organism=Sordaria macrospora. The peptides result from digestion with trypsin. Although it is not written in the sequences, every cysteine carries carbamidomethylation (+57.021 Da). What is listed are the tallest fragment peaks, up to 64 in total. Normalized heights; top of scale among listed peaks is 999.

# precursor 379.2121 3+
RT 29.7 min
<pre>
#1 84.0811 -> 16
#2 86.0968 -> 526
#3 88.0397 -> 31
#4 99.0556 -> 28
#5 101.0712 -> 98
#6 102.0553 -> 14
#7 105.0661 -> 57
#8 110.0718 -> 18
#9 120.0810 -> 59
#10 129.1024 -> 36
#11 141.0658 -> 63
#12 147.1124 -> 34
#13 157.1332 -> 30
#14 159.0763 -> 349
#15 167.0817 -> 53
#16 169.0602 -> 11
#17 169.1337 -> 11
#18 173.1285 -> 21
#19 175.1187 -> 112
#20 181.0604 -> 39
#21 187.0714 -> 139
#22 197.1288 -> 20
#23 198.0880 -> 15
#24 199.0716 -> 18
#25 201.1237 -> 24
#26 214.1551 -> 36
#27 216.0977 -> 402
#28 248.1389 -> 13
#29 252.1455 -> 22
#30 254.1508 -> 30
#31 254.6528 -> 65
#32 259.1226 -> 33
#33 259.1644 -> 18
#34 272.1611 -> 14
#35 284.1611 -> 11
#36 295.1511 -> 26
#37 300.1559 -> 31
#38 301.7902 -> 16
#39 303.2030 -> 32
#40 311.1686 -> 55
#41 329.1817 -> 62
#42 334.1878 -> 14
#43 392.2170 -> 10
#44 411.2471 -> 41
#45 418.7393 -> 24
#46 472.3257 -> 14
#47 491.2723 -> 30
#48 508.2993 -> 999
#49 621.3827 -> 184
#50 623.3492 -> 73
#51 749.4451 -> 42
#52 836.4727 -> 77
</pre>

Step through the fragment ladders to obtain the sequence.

Precursor (3+) at m/z 379.2121: neutral mass 1134.614 Da.

The y-ion series, read from the C-terminus, with a start of 19.018 (water plus a proton):
y1 175.1187: +156.1009 = R
y3 411.2471: +236.1284 = a gap that fits H + V (order open)
y4 508.2993: +97.0522 = P
y5 621.3827: +113.0834 = L/I
y6 749.4451: +128.0624 = Q
y7 836.4727: +87.0276 = S
Last y -> MH+ (whole peptide): 299.15 = a gap that fits L/I + W (order open)

b series, N-terminal end first, starting from the mass of a proton (1.007):
b? 187.0714: +186.0641 = a gap that fits W, or A + D, or E + G (order open)
b? 300.1559: +113.0845 = L/I

Reading, N- to C-terminus: <gap 186.0641>LSQLP<gap 236.1284>R (unresolved stretches are given as masses). Each L may be isoleucine.

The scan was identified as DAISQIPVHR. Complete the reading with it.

186.0641 = DA (calculated 186.064)
236.1284 = VH (calculated 236.127)
Peptide mass: 1134.615 Da (calculated).

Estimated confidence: high
Peak identities: {"175.1187": "y(1)", "411.2471": "y(3)", "508.2993": "y(4)", "254.6528": "y(4)^2", "621.3827": "y(5)", "749.4451": "y(6)", "836.4727": "y(7)", "418.7393": "y(7)^2", "187.0714": "b(2)", "300.1559": "b(3)", "295.1511": "y(2)-NH3", "491.2723": "y(4)-NH3", "169.0602": "b(2)-H2O", "88.0397": "a(1)", "159.0763": "a(2)", "272.1611": "a(3)", "169.1337": "PV-CO internal", "173.1285": "IS-CO internal", "197.1288": "PV internal", "198.0880": "SQ-H2O internal", "201.1237": "IS internal", "216.0977": "SQ internal", "311.1686": "ISQ-H2O internal", "329.1817": "ISQ internal", "334.1878": "PVH internal", "86.0968": "imm L/I", "101.0712": "imm Q", "110.0718": "imm H"}